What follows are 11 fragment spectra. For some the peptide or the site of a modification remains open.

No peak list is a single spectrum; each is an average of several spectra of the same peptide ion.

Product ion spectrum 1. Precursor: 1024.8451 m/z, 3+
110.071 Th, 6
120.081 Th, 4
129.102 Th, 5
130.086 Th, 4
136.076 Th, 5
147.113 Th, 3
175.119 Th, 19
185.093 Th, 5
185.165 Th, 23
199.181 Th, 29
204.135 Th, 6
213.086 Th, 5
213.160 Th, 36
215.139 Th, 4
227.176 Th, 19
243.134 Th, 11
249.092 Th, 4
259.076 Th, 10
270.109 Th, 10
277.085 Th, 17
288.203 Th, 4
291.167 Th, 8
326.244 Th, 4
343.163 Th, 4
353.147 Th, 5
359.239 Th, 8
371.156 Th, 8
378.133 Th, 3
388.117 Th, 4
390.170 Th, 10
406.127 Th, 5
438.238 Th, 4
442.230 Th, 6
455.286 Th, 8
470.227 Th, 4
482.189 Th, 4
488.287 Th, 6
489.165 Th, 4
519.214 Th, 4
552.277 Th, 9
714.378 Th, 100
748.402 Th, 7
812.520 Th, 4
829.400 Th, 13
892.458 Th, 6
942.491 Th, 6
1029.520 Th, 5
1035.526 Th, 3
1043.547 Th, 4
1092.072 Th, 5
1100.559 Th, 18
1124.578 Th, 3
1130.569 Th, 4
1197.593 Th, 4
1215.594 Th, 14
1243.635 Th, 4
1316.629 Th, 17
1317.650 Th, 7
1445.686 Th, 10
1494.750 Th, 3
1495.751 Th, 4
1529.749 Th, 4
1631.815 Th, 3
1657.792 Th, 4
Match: LLEPGDTVLGM[+15.9949]N[+0.9840]LAHGGHLTHGSPVNFSGK
Confidence in the match: 90%
Alternative assignments: nothing close
Share of listed intensity explained: 29%; Source protein: Serine hydroxymethyltransferase (glyA, P0A825)
Assignments: [(110.07, "H immonium"), (120.08, "F immonium"), (129.10, "y1-H2O+"), (130.09, "y1-NH3+"), (147.11, "y1+"), (199.18, "a2+"), (204.14, "y2+"), (227.18, "b2+"), (270.11, "int PGD"), (291.17, "y3+"), (371.16, "int PGDT"), (438.24, "y4+"), (470.23, "int PGDTV"), (552.28, "y5+"), (748.40, "y7+"), (892.46, "y9+"), (1029.52, "y10+"), (1130.57, "y11+"), (1215.59, "y24-H2O++"), (1243.64, "y12+"), (1494.75, "y15+"), (1495.75, "y15+ isotope"), (1631.82, "y16+")]

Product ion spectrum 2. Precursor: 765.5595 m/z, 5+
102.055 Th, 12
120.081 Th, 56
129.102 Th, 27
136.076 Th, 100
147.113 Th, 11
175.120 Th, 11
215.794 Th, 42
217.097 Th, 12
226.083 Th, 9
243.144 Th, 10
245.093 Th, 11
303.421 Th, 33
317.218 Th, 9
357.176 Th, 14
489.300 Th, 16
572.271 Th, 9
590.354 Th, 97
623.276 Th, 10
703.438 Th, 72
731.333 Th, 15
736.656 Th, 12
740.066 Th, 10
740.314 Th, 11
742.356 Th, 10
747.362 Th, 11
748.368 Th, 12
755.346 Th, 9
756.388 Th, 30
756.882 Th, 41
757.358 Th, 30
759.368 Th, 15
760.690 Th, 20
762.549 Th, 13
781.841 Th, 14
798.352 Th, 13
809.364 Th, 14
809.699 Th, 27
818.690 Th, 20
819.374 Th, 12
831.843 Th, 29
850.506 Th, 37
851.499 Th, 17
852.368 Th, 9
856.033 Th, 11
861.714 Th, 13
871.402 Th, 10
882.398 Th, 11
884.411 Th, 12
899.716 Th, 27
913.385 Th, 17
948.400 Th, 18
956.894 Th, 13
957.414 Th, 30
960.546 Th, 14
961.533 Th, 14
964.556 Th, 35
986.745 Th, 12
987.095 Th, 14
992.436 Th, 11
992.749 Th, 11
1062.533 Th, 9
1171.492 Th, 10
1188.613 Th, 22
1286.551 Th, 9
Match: KGNTSLYDHNN[+0.9840]NTSDYSKN[+0.9840]GAGIENYNFITTAGLK
Confidence in the match: 25%
Alternative assignments: KGN[+0.9840]TSLYDHNNNTSDYSKN[+0.9840]GAGIENYNFITTAGLK (25%); KGNTSLYDHN[+0.9840]NNTSDYSKN[+0.9840]GAGIENYNFITTAGLK (20%); KGNTSLYDHNNN[+0.9840]TSDYSKN[+0.9840]GAGIENYNFITTAGLK (5%)
The site of the modification is ambiguous.
Assignments (best match): [(102.06, "E immonium"), (120.08, "F immonium"), (129.10, "y1-H2O+"), (136.08, "Y immonium"), (147.11, "y1+"), (317.22, "y3+"), (357.18, "int IEN"), (489.30, "y5+"), (590.35, "y6+"), (623.28, "b11++"), (703.44, "y7+"), (747.36, "b7-NH3+"), (818.69, "b23+++"), (831.84, "b15++"), (850.51, "y8+"), (851.50, "y8+ isotope"), (861.71, "b24+++"), (899.72, "b25+++"), (913.39, "b16++"), (948.40, "b17-NH3++"), (956.89, "b17++"), (964.56, "y9+")]

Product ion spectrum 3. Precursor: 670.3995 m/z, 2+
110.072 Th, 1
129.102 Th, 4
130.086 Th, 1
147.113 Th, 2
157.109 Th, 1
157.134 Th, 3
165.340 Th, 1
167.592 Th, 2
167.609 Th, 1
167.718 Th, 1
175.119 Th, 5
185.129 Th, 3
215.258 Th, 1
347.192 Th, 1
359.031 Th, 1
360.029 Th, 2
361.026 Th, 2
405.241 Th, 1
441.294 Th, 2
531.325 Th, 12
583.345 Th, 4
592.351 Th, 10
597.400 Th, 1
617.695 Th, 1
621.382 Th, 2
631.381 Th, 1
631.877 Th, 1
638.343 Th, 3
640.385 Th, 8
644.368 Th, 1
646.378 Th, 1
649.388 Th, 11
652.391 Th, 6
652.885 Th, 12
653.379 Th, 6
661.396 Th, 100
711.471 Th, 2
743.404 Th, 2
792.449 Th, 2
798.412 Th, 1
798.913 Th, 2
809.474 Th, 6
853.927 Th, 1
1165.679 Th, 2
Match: KGVRRPDGSVIR
Confidence in the match: 90%
Alternative assignments: nothing close
Share of listed intensity explained: 58%; Source protein: Large ribosomal subunit protein uL14 (rplN, P0ADY3)
Assignments: [(157.11, "y1-H2O+"), (175.12, "y1+"), (405.24, "b7++"), (441.29, "b4+"), (531.33, "y5+"), (583.35, "b11++"), (597.40, "b5+"), (661.40, "parent-H2O++"), (743.40, "y7+"), (792.45, "b7-NH3+"), (809.47, "b7+"), (1165.68, "b11+")]

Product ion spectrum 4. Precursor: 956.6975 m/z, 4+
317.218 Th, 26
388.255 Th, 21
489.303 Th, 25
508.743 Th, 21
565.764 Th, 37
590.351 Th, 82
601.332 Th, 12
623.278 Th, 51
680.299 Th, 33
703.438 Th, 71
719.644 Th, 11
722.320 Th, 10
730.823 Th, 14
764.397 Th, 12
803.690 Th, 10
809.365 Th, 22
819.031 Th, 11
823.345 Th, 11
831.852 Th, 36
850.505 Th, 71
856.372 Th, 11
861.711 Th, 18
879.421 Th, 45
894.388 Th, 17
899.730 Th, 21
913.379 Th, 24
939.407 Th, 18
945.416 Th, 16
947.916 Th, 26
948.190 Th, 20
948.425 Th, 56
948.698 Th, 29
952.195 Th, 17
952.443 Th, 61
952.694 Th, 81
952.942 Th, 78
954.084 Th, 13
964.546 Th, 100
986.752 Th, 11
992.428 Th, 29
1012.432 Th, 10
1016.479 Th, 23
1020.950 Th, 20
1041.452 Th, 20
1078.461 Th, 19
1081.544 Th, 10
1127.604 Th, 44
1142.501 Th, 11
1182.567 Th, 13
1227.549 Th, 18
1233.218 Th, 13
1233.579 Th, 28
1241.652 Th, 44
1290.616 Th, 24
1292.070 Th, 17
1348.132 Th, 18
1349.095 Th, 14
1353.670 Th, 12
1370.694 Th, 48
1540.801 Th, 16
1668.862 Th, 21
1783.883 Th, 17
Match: KGNTSLYDHNDNTSDYSKN[+0.9840]GAGIENYNFITTAGLK
Confidence in the match: 99%
Alternative assignments: nothing close
Share of listed intensity explained: 77%
Assignments: [(317.22, "y3+"), (388.26, "y4+"), (489.30, "y5+"), (508.74, "b9++"), (565.76, "b10++"), (590.35, "y6+"), (601.33, "b6+"), (623.28, "b11++"), (680.30, "b12++"), (703.44, "y7+"), (730.82, "b13++"), (764.40, "b7+"), (823.35, "b15-NH3++"), (831.85, "b15++"), (850.51, "y8+"), (861.71, "b24+++"), (879.42, "b8+"), (899.73, "b25+++"), (913.38, "b16++"), (952.20, "parent-H2O++++"), (952.44, "parent-NH3++++"), (952.69, "parent-NH3++++ isotope"), (952.94, "parent-NH3++++ 2nd isotope"), (954.08, "b26+++"), (964.55, "y9+"), (1012.43, "b18-NH3++"), (1016.48, "b9+"), (1020.95, "b18++"), (1078.46, "b19++"), (1081.54, "y20++"), (1127.60, "y10+"), (1142.50, "b21++"), (1182.57, "y22++"), (1227.55, "b23++"), (1241.65, "y11+"), (1292.07, "b24++"), (1349.10, "b25++"), (1353.67, "y12-NH3+"), (1370.69, "y12+"), (1540.80, "y14+"), (1668.86, "y16+"), (1783.88, "y17+")]

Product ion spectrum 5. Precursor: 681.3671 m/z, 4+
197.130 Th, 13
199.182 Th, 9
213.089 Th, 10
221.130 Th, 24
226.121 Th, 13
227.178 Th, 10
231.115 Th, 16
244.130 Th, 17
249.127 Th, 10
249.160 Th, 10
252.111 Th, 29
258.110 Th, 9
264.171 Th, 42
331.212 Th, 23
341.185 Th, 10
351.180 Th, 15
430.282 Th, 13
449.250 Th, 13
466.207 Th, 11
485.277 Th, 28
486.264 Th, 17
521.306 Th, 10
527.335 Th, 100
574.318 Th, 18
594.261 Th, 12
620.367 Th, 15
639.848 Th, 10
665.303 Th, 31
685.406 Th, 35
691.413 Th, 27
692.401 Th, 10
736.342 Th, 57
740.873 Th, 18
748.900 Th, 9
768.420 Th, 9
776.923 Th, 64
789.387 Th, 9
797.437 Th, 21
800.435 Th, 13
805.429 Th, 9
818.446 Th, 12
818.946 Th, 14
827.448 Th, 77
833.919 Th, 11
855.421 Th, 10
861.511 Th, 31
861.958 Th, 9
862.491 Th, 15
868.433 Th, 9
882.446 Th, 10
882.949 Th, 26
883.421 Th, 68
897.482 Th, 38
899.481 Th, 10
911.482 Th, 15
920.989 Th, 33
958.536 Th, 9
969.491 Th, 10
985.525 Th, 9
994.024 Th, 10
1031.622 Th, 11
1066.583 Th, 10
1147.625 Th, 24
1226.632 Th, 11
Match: KLTLPKDFLWGGAVAAHQVEGGWNK
Confidence in the match: 60%
Alternative assignments: nothing close
Assignments: [(244.13, "y2-NH3+"), (740.87, "y15++"), (789.39, "y7+"), (833.92, "y16++"), (958.54, "b18-H2O++")]

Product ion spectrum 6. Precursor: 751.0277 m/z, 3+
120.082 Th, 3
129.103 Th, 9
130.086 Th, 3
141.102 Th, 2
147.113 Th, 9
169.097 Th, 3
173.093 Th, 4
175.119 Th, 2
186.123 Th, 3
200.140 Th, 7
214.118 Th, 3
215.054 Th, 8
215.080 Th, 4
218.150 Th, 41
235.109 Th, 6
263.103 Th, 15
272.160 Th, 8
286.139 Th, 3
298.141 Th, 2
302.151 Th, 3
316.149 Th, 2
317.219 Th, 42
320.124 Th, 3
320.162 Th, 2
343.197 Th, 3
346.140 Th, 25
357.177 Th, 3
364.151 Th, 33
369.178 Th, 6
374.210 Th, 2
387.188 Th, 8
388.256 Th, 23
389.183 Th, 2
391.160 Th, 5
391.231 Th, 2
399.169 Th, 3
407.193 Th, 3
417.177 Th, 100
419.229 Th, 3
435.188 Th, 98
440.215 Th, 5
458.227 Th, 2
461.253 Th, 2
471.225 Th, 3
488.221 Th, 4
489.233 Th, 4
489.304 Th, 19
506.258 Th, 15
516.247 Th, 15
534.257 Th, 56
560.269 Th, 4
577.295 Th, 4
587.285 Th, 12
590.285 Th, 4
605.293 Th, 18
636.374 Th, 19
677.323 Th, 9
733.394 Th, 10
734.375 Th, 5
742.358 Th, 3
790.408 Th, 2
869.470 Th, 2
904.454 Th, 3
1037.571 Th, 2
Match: LDSAVTN[+0.9840]LN[+0.9840]NTTTNLSEAQSR
Confidence in the match: 30%
Alternative assignments: LDSAVTNLN[+0.9840]N[+0.9840]TTTNLSEAQSR (30%); LDSAVTN[+0.9840]LNN[+0.9840]TTTNLSEAQSR (25%)
The site of the modification is ambiguous.
Source protein: Flagellin (fliC, P04949)
Assignments (best match): [(175.12, "y1+"), (298.14, "b3-H2O+"), (316.15, "b3+"), (369.18, "b4-H2O+"), (387.19, "b4+"), (461.25, "y4+"), (590.29, "y5+"), (677.32, "y6+"), (790.41, "y7+"), (904.45, "y8+")]

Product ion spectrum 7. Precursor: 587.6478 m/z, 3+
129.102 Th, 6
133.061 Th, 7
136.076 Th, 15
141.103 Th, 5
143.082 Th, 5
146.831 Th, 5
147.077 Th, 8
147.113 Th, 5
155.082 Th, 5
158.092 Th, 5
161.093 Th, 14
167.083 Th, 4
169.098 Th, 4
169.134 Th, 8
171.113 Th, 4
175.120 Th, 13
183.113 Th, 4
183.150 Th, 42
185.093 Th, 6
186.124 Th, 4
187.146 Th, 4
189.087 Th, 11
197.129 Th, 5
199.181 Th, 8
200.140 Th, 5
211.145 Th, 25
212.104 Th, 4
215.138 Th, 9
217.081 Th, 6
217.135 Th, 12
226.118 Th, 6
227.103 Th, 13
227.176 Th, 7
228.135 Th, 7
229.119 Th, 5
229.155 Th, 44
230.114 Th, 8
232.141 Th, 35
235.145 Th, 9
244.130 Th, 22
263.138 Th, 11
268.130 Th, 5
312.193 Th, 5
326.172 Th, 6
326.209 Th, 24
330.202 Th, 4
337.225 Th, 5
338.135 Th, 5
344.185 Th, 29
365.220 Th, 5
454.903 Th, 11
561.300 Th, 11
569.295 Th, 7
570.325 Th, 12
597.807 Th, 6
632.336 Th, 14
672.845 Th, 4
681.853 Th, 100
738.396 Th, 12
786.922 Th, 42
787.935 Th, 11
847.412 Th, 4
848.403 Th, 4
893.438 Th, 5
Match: LGDLPTSGQIRLYDGR
Confidence in the match: 90%
Alternative assignments: nothing close
Share of listed intensity explained: 34%; Source protein: DNA-directed RNA polymerase subunit beta (rpoB, P0A8V2)
Assignments: [(136.08, "Y immonium"), (158.09, "y1-NH3+"), (171.11, "b2+"), (175.12, "y1+"), (232.14, "y2+"), (268.13, "b3-H2O+"), (312.19, "int LPT"), (326.17, "int DLP"), (561.30, "b11-NH3++"), (672.85, "y12-H2O++"), (681.85, "y12++"), (738.40, "y13++"), (786.92, "y14-H2O++")]

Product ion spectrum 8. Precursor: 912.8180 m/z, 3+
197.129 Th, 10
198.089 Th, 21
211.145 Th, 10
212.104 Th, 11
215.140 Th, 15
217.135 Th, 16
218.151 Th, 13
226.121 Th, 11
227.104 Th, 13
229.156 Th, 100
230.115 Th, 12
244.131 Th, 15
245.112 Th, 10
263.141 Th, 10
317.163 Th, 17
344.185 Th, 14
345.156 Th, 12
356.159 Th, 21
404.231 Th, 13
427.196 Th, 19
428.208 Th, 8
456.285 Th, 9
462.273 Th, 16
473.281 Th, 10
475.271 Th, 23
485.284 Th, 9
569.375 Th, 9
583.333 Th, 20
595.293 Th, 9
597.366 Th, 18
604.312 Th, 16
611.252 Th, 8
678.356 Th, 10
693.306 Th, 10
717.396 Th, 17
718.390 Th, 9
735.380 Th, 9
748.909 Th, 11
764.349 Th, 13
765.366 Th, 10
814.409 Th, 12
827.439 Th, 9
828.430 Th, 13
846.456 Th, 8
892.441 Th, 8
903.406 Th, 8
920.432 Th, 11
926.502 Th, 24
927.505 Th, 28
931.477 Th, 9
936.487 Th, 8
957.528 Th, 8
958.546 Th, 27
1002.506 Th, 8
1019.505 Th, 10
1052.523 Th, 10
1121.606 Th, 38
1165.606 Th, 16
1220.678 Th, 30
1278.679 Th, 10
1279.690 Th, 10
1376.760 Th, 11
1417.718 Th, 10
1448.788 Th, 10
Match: LAIEGLPGNYFNAGVVYLQLEAWAK
Confidence in the match: 99%
Alternative assignments: nothing close
Share of listed intensity explained: 30%
Assignments: [(218.15, "y2+"), (404.23, "y3+"), (475.27, "y4+"), (569.38, "a6+"), (597.37, "b6+"), (604.31, "y5+"), (693.31, "int PGNYFN"), (717.40, "y6+"), (718.39, "y6+ isotope"), (827.44, "y7-H2O+"), (828.43, "y7-NH3+"), (846.46, "y15-NH3++"), (936.49, "y16++"), (958.55, "y8+"), (1121.61, "y9+"), (1220.68, "y10+"), (1376.76, "y12+"), (1417.72, "b14+")]

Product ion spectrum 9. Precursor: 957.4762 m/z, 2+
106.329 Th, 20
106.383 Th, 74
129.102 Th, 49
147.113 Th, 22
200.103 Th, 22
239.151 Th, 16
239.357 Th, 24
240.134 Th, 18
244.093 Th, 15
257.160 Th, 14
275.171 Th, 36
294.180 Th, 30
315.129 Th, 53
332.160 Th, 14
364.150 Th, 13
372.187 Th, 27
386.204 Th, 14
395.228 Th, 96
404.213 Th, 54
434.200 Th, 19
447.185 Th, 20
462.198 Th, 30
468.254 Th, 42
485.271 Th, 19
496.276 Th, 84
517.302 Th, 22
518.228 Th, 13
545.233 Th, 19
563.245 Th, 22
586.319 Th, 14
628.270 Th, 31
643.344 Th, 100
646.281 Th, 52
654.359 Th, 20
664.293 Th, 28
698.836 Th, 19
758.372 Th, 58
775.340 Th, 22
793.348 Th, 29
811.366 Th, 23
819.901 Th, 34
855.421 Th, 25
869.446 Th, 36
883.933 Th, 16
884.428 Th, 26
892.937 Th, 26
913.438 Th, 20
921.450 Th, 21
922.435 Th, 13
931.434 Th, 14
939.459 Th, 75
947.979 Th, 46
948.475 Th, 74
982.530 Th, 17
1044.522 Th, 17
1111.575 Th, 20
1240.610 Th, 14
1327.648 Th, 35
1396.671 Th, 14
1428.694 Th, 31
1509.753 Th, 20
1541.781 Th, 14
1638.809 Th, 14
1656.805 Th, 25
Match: KQ[+0.9840]DLTSEEITNHIEAGK
Confidence in the match: 85%
Alternative assignments: KQDLTSEEITN[+0.9840]HIEAGK (15%)
The site of the modification is ambiguous.
Share of listed intensity explained: 30%; Source protein: Recombination-associated protein RdgC (rdgC, P36767)
Assignments (best match): [(129.10, "y1-H2O+"), (147.11, "y1+"), (240.13, "b2-H2O+"), (257.16, "y3-H2O+"), (275.17, "y3+"), (386.20, "y4-H2O+"), (404.21, "y4+"), (517.30, "y5+"), (654.36, "y6+"), (819.90, "y15-H2O++"), (869.45, "y8+"), (884.43, "b16++"), (948.48, "parent-H2O++"), (982.53, "y9+"), (1111.58, "y10+"), (1240.61, "y11+"), (1327.65, "y12+"), (1428.69, "y13+"), (1541.78, "y14+"), (1638.81, "y15-H2O+"), (1656.81, "y15+")]

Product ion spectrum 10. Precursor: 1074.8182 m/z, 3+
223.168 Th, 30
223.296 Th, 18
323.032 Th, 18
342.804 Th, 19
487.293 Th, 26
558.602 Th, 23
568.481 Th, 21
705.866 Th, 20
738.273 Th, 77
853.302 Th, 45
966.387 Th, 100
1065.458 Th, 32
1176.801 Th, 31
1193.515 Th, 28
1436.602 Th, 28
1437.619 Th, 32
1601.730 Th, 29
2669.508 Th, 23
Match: KTSAVNWC[+57.0215]PNDQTVLAN[+0.9840]EQVIDGC[+57.0215]C[+57.0215]WR
Confidence in the match: 50%
Alternative assignments: KTSAVNWC[+57.0215]PN[+0.9840]DQTVLANEQVIDGC[+57.0215]C[+57.0215]WR (20%); KTSAVN[+0.9840]WC[+57.0215]PNDQTVLANEQVIDGC[+57.0215]C[+57.0215]WR (15%)
The site of the modification is ambiguous.
Source protein: Leucine--tRNA ligase (leuS, P07813)
Assignments (best match): [(487.29, "b5+"), (738.27, "y5+"), (853.30, "y6+"), (966.39, "y7+"), (1065.46, "y8+"), (1193.52, "y9+"), (1601.73, "b14+")]

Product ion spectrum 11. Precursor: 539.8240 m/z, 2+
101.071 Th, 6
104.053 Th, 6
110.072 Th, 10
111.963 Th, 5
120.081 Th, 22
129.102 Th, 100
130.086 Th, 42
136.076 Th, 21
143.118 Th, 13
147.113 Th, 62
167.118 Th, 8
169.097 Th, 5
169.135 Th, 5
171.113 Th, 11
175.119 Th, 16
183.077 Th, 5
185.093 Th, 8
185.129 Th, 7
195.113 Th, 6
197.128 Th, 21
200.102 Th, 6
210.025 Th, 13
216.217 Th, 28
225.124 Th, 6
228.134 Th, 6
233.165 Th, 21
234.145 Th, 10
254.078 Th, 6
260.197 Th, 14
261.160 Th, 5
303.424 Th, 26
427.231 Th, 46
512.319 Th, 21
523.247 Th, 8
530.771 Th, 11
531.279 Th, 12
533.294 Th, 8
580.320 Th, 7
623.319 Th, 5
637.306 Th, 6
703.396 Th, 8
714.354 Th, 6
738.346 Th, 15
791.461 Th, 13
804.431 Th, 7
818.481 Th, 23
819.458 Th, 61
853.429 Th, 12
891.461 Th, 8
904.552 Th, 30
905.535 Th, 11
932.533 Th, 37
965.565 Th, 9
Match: LFYRPAAIK
Confidence in the match: 99%
Alternative assignments: nothing close
Share of listed intensity explained: 53%
Assignments: [(120.08, "F immonium"), (129.10, "y1-H2O+"), (130.09, "y1-NH3+"), (136.08, "Y immonium"), (147.11, "y1+"), (233.17, "a2+"), (260.20, "y2+"), (261.16, "b2+"), (580.32, "b4+"), (791.46, "a7+"), (818.48, "y7+"), (819.46, "b7+"), (904.55, "a8+"), (932.53, "b8+"), (965.57, "y8+")]

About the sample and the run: The sample was sourced from Escherichia coli. Fragmentation used: HCD.